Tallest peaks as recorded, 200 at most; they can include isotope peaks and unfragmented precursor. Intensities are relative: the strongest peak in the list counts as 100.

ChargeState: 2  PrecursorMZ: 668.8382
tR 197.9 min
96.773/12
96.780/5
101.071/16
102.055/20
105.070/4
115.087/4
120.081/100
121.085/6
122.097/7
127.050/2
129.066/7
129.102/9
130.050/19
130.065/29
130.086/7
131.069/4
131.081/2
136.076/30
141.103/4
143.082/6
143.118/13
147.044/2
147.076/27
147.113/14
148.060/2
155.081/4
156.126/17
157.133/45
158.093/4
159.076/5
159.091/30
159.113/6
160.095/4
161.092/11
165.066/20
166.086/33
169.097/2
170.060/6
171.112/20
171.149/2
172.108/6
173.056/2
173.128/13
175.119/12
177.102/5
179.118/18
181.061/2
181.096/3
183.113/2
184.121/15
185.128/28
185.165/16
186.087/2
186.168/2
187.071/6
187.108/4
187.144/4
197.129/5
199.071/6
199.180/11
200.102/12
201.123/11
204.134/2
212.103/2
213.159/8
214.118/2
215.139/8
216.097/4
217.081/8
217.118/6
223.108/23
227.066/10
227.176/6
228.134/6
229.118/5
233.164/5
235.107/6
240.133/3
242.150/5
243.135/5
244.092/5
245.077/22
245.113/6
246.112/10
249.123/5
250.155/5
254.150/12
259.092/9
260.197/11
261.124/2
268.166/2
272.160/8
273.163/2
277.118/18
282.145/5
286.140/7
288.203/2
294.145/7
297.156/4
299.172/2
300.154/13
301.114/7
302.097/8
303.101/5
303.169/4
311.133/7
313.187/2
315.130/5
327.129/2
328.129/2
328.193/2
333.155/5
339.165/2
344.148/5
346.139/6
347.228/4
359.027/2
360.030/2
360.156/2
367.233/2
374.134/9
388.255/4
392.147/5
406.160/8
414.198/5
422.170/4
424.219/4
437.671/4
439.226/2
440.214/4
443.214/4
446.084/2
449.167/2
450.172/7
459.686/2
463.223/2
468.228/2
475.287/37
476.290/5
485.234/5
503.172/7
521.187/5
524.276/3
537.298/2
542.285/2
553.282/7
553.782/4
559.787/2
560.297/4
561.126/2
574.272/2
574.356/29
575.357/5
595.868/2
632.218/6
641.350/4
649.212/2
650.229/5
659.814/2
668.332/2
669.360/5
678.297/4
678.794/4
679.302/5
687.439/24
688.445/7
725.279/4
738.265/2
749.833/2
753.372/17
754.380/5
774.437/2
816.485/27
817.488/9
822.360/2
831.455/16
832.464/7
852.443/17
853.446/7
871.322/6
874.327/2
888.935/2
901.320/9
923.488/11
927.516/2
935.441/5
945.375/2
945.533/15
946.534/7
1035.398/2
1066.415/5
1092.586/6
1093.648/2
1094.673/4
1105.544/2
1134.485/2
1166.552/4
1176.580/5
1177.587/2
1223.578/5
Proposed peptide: EDFEEIVSQLK, probability 99%
Monoisotopic mass: 1335.6558 Da | Precursor mass error: +4.5 ppm | Explained intensity: 28% | Bonds covered: 9 of 10 | Observed mass: 1335.662 Da | Order not fixed by the main ion series: E1-D2
Explained peaks: 101.071 imm. Q, 102.055 a1, 120.081 imm. F, 121.085 imm. F iso1, 129.102 y1-H2O, 130.086 y1-NH3, 147.113 y1, 217.081 a2, 227.066 b2-H2O, 245.077 b2, 260.197 y2, 374.134 b3-H2O, 388.255 y3, 392.147 b3, 406.160 int(FEE), 475.287 y4, 476.290 y4 iso1, 503.172 b4-H2O, 521.187 b4, 574.356 y5, 575.357 y5 iso1, 632.218 b5-H2O, 650.229 b5, 687.439 y6, 688.445 y6 iso1, 816.485 y7, 817.488 y7 iso1, 927.516 y8-H2O, 945.533 y8, 946.534 y8 iso1, 1092.586 y9

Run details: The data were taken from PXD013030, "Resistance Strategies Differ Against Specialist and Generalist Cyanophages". Recorded for this sample: organism: Synechococcus; treatment: cyanophage infection. Peptides were generated by digestion with trypsin. Fragmentation by HCD; spectra measured on Q Exactive.